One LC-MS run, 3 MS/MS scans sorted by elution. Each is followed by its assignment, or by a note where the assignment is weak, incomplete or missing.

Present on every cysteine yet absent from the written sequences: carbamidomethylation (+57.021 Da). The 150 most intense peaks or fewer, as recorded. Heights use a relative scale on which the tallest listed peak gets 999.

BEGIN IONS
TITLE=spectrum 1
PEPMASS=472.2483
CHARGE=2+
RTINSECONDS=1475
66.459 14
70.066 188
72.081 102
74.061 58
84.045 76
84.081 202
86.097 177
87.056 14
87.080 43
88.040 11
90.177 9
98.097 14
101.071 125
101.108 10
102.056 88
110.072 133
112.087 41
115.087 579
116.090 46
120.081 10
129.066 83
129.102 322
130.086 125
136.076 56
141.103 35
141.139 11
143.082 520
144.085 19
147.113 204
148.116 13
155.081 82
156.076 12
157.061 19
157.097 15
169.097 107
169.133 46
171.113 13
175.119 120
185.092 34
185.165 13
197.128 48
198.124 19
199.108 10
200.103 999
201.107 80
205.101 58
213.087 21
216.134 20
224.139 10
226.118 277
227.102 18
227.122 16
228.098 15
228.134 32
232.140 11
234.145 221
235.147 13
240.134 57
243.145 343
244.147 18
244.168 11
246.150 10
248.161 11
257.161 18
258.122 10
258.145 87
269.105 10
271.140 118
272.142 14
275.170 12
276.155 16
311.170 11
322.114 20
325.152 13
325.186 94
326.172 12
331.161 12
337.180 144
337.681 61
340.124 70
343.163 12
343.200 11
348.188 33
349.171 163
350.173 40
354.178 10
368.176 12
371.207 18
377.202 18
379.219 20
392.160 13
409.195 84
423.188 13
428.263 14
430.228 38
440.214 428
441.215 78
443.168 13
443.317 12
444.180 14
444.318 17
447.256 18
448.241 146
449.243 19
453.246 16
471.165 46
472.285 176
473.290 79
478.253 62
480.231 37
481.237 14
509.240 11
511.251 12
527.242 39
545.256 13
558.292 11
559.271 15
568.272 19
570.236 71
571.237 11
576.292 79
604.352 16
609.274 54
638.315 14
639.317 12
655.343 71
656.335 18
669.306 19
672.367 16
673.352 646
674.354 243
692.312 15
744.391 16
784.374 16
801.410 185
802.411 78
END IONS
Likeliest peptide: AAGAPQVN[Deamidated]SK (strong, 95%)
Organism: Mus musculus
Peak labels: b3 (200.103), y6 (673.352), a2 (115.087), b2 (143.082), int(PQVN[Deamidated]) (440.214), a4 (243.145), y1-H2O (129.102), int(PQ) (226.118), y6 isotope (674.354), y2 (234.145), y1 (147.113), Imm-K-NH3 (84.081), Imm-P (70.066), y8 (801.410), y3 (349.171), y4 (448.241), y6++ (337.180), y1-NH3 (130.086), Imm-Q (101.071), b4 (271.140), int(AP) (169.097), Imm-V (72.081), int(PQV) (325.186), int(AG) (129.066), b3 isotope (201.107), int(PQVN[Deamidated]) isotope (441.215), y8 isotope (802.411), Imm-Q-NH3 (84.045), y6-H2O (655.343), y6++ isotope (337.681), a2 isotope (116.090), y3 isotope (350.173), int(PQVN[Deamidated]S) (527.242), y4-H2O (430.228), int(AP-CO) (141.103), int(QV) (228.134), y2-H2O (216.134), b2 isotope (144.085), int(PQ-CO) (198.124), y4 isotope (449.243), a4 isotope (244.147), int(PQ) isotope (227.122), y7 (744.391), y5-NH3 (559.271), b4 isotope (272.142), y2 isotope (235.147), y1 isotope (148.116), int(QVN[Deamidated]) (343.163), y3-H2O (331.161), y5-H2O (558.292), int(GAPQ) (354.178), Imm-K (101.108)

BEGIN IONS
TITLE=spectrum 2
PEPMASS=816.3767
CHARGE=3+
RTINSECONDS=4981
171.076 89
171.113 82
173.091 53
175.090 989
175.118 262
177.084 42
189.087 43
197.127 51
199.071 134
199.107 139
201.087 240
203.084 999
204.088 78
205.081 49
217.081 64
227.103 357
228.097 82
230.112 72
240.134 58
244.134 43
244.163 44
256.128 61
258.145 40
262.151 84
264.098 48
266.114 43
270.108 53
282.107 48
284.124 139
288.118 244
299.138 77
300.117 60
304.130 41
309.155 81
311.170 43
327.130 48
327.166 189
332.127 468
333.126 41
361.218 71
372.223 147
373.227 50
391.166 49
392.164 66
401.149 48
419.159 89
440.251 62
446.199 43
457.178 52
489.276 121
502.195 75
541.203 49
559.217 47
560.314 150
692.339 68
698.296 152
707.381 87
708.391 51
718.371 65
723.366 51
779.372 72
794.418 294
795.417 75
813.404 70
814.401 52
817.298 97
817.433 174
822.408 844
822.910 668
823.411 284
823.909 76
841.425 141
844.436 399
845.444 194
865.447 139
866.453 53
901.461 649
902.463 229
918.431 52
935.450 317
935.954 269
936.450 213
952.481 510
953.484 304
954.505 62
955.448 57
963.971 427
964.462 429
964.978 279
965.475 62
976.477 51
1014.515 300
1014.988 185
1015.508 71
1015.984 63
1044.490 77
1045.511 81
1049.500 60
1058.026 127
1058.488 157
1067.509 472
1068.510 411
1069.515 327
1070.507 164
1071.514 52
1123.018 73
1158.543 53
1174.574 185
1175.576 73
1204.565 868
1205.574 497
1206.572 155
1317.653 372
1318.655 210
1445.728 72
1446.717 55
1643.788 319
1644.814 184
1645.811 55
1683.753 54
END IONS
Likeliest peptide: MAESTGPEPTQLHDSASFAQVSR selected as M+1 (weak, 40%); or none of these (weak, 60%)
Peak labels: b2 (203.084), a2 (175.090), y11 (1204.565), y15++ (822.408), y15++ isotope (822.910), y9 (952.481), y11 isotope (1205.574), y10 (1067.509), b3 (332.127), y18++ (963.971), y10 isotope (1068.510), y12 (1317.653), int(PE) (227.103), y10 2nd isotope (1069.515), y17++ (935.450), y9 isotope (953.484), y7 (794.418), y15++ 2nd isotope (823.411), y17++ isotope (935.954), y1 (175.118), int(AES) (288.118), int(AE) (201.087), y17++ 2nd isotope (936.450), y12 isotope (1318.655), int(PTQ) (327.166), y11 2nd isotope (1206.572), y5 (560.314), int(GPE) (284.124), int(PT) (199.107), y8 (865.447), int(ES-H2O) (199.071), y4 (489.276), int(ST-H2O) (171.076), b4 (419.159), y6 (707.381), y2 (262.151), int(PT-CO) (171.113), int(PTQ-H2O) (309.155), b2 isotope (204.088), y15++ 3rd isotope (823.909), b5-H2O (502.195), y7 isotope (795.417), int(TQ) (230.112), y3 (361.218), y15-H2O++ (813.404), int(PTQLHD) (692.339), int(ES) (217.081), int(PTQL) (440.251), int(TGP) (256.128), y10-H2O (1049.500), y18-NH3++ (955.448), int(AES-H2O) (270.108), int(AE-CO) (173.091), y8 isotope (866.453), y13++ (723.366), y6 isotope (708.391), a4 (391.166), b4-H2O (401.149), b6-H2O (559.217), int(GPE-H2O) (266.114), int(ST) (189.087), a3 (304.130)

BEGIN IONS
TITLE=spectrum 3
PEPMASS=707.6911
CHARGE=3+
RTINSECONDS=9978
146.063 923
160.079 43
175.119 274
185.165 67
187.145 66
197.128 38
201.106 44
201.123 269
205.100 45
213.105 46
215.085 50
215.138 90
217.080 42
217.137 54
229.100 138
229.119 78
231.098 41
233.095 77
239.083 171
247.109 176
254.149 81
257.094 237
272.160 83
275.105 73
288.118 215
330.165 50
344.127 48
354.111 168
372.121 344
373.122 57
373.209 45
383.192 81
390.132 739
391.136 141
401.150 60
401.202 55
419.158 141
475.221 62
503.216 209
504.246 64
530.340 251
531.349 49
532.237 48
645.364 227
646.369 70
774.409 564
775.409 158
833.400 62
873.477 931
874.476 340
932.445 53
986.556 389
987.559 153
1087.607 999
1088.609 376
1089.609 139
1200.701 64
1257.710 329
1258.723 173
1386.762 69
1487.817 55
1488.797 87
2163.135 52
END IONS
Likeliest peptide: [Delta:H(2)C(2)]-M[Oxidation]TDIMTEGITIVEDINKR (strong, 90%)
Organism: Mus musculus
Peak labels: y9 (1087.607), y7 (873.477), a1 (146.063), b3 (390.132), y6 (774.409), y8 (986.556), y9 isotope (1088.609), b3-H2O (372.121), y7 isotope (874.476), y11 (1257.710), y1 (175.119), int(DI-CO) (201.123), y4 (530.340), b2-H2O (257.094), y5 (645.364), int(TEG) (288.118), b4 (503.216), a2 (247.109), y11 isotope (1258.723), y6 isotope (775.409), y8 isotope (987.559), b3 isotope (391.136), int(MTEG) (419.158), y9 2nd isotope (1089.609), int(IT) (215.138), int(GIT) (272.160), int(GIT-H2O) (254.149), int(DI) (229.119), int(MT) (233.095), b2 (275.105), y5 isotope (646.369), y12 (1386.762), int(IT-CO) (187.145), y10 (1200.701), a4 (475.221), b3-H2O isotope (373.122), y13 (1487.817), int(TEGI) (401.202), int(TDI) (330.165), int(MT-H2O) (215.085), int(MT-CO) (205.100), int(TD) (217.080), int(TE) (231.098), int(IT-H2O) (197.128)

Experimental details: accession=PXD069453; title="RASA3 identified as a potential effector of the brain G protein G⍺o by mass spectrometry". The analysed material came from Mus musculus. The study asks whether activated Gαo directly binds effector proteins in the brain. Gαo complexes were immunopurified from mouse brain lysates pretreated with GDP or GTPγS, with control IgG immunoprecipitations as negative controls, in triplicate, and analysed by LC-MS/MS to find proteins enriched with active Gαo. Experimental condition: material: whole brain lysate immunoprecipitate; treatment: anti-Gαo IP, GTPγS; dose: 100 µM nucleotide; extract: gel plug in-gel tryptic digest. Digestion enzyme: trypsin. Which instrument? Q Exactive Plus.